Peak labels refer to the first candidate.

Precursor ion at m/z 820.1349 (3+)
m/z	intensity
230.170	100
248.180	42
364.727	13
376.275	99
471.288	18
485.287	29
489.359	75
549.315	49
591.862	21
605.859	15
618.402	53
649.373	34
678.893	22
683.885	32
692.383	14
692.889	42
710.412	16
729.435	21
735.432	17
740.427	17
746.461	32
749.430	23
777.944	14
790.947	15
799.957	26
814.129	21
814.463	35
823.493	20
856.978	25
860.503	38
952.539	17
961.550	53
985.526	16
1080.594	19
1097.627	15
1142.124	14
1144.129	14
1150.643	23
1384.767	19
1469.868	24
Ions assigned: 230.17 -> intact tag, 364.73 -> y4-H2O++, 376.28 -> y1, 485.29 -> b6++, 489.36 -> y2, 549.32 -> b7++, 605.86 -> b8++, 618.40 -> y3, 649.37 -> b9++, 683.89 -> b10-H2O++, 692.89 -> b10++, 710.41 -> b4-NH3, 729.44 -> y4-NH3, 740.43 -> b11-H2O++, 746.46 -> y4, 749.43 -> b11++, 790.95 -> b12-H2O++, 799.96 -> b12++, 814.13 -> precursor-H2O+++, 814.46 -> precursor-NH3+++, 823.49 -> b5-NH3, 856.98 -> b13++, 860.50 -> y5, 952.54 -> b6-NH3, 961.55 -> y6, 985.53 -> b15++, 1080.59 -> b7-NH3, 1097.63 -> b7, 1384.77 -> b10
Best hit: (+229.16)-NINRIEQISSITNQELK(+229.16), 90%
Modifications: a TMT 6/10/11-plex tag on the N-terminus and a TMT 6/10/11-plex tag on K17
Monoisotopic mass: 2457.3957 Da
Mass error: -5.2 ppm
Share of listed intensity explained: 81%
Bonds covered: 11 of 16
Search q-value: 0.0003
Protein: Intraflagellar transport protein 74 homolog (IFT74, Q96LB3)
Residues: 403-419
Precursor neutral mass: 2457.383 Da
Stretches of unproven order: N1-E6

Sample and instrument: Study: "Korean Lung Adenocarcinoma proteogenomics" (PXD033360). Derived from Homo sapiens. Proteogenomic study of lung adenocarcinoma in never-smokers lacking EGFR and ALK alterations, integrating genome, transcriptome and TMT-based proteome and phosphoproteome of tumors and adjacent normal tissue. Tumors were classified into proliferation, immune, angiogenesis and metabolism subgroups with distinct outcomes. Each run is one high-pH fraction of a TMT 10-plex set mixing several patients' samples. Recorded for this sample: material: lung tissue; clinical group: never-smoker lung adenocarcinoma without EGFR or ALK alteration; extract: tryptic peptides, high-pH reversed-phase fraction, global proteome; fraction: 23. Peptides were produced with trypsin as the protease. Fragmentation: HCD; instrument: Q Exactive.